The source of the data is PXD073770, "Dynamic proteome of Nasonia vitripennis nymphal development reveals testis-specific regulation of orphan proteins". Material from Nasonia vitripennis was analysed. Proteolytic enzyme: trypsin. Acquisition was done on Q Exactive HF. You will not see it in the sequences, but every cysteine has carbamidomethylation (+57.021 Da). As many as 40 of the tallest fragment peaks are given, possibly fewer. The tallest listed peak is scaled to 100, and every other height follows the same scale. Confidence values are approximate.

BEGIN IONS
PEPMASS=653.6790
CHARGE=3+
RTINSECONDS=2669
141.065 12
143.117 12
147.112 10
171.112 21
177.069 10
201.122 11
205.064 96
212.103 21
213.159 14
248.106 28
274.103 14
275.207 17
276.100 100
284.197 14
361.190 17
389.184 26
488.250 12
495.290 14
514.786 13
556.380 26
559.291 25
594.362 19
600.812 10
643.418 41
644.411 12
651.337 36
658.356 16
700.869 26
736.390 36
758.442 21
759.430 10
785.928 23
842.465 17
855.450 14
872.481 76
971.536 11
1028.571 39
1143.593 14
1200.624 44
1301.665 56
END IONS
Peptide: M[Oxidation]GAIVAVTGDGVNDSPALKK
Certainty: 0.99
Other possibilities: none
Molecular formula: C83H143N23O29S | Calculated monoisotopic mass: 1958.0143 Da | Error: +0.5 ppm | Share of listed intensity explained: 97% | Bonds covered: 15 of 19 | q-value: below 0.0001 | Observed mass: 1958.015 Da | Residues the ladder does not order: M1-G2, G11-V12, P16-L18
Peak assignments:
| m/z | ion |
|---|---|
| 147.11 | y1 |
| 275.21 | y2 |
| 556.38 | y5 |
| 643.42 | y6 |
| 758.44 | y7 |
| 872.48 | y8 |
| 1028.57 | y10 |
| 514.79 | y10++ |
| 1143.59 | y11 |
| 1200.62 | y12 |
| 600.81 | y12++ |
| 1301.67 | y13 |
| 651.34 | y13++ |
| 700.87 | y14++ |
| 736.39 | y15++ |
| 785.93 | y16++ |
| 842.47 | y17++ |
| 205.06 | b2 |
| 276.10 | b3 |
| 389.18 | b4 |
| 488.25 | b5 |
| 559.29 | b6 |
| 658.36 | b7 |
| 855.45 | y8-NH3 |
| 141.07 | b2-CH4SO |
| 212.10 | b3-CH4SO |
| 495.29 | b6-CH4SO |
| 594.36 | b7-CH4SO |
| 177.07 | a2 |
| 248.11 | a3 |
| 361.19 | a4 |
| 143.12 | internal VA-CO |
| 171.11 | internal VA |
| 201.12 | internal VT |
| 213.16 | internal IV |
| 274.10 | internal TGD |
| 284.20 | internal AIV |